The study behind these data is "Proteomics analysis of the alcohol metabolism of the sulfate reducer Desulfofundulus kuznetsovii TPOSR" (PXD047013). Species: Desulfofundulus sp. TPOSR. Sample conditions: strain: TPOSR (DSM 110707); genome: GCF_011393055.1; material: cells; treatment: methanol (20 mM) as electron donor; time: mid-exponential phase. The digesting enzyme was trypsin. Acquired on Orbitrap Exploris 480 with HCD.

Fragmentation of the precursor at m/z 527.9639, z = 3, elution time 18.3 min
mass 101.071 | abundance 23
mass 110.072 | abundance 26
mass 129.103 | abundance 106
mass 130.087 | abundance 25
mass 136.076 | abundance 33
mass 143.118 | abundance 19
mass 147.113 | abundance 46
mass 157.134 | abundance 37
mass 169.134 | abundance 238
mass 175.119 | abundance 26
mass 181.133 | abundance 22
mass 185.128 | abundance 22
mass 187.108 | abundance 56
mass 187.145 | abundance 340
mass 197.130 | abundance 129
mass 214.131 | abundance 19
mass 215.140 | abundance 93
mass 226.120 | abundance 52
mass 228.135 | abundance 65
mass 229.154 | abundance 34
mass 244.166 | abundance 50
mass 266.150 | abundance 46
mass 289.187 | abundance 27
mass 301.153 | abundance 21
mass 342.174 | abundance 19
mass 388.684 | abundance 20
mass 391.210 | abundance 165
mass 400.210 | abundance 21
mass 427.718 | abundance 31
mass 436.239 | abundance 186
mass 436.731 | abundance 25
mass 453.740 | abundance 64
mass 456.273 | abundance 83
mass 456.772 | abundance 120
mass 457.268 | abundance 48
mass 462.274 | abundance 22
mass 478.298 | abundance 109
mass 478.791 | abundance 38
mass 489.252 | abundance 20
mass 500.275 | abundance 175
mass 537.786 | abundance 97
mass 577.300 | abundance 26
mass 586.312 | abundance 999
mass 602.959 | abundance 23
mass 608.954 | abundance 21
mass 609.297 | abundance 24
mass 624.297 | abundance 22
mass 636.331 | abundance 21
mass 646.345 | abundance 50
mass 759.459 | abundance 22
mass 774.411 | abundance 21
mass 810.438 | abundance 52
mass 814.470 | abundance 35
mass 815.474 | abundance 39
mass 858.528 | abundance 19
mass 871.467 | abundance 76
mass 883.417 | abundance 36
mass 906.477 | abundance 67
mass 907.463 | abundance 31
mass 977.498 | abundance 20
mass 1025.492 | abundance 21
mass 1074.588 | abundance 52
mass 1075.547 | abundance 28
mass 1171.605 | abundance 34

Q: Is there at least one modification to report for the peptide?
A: No modification to report.

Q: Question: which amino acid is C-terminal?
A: The residue is lysine (K).

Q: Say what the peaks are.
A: 147.113 (y1), 289.187 (y3), 624.297 (y6), 906.477 (y9), 453.740 (y9^2+), 977.498 (y10), 489.252 (y10^2+), 537.786 (y11^2+), 1171.605 (y12), 586.312 (y12^2+), 215.140 (b2), 129.103 (y1-H2O), 130.087 (y1-NH3), 577.300 (y12-H2O^2+), 197.130 (b2-H2O), 187.145 (a2), 226.120 (internal APG), 266.150 (internal PPA), 462.274 (internal PVPPA), 136.076 (immonium Y)

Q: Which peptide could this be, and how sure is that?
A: TLPVPPAPGKGYDAAK
Confidence: 99%
Also possible: none

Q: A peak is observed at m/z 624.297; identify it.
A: m/z 624.297 is identified as y6, representing the last 6 residues (GYDAAK), charge 1+.